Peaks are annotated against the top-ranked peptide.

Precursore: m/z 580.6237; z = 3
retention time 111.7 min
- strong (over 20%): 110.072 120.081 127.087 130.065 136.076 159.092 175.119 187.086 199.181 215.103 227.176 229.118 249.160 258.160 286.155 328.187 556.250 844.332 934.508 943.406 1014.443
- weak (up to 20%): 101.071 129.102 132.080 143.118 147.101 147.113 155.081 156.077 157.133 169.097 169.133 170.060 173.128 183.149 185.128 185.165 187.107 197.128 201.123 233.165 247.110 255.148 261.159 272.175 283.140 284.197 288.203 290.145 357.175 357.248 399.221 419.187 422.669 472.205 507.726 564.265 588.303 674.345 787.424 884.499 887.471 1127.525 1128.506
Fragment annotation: 175.119 [y1] | 290.145 [y2] | 419.187 [y3] | 556.250 [y4] | 844.332 [y6] | 422.669 [y6(2+)] | 943.406 [y7] | 472.205 [y7(2+)] | 1014.443 [y8] | 507.726 [y8(2+)] | 1127.525 [y9] | 564.265 [y9(2+)] | 286.155 [b2] | 258.160 [a2] | 284.197 [internal VLA] | 328.187 [internal LDV] | 399.221 [internal DVLA] | 101.071 [imm Q] | 110.072 [imm H] | 159.092 [imm W]
Possible sequences:
1) VWLDVLAVC[Carbamidomethyl]QHEDR (confidence 99%)
Molecular formula: C76H118N22O23S | Precursor error: +1.8 ppm | Explained intensity: 40% | Backbone bonds with an ion: 9 of 13 | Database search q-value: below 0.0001 | Stretches of unproven order: V1-W2, L3-V5, C9-Q10

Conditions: organism=Chlamydomonas reinhardtii. The sample: strain: 21gr (CC-1690, mt+); genotype: wild type; material: cilia. Protein cleavage by trypsin. The fragmentation method was HCD, and the measurements were made on Q Exactive HF.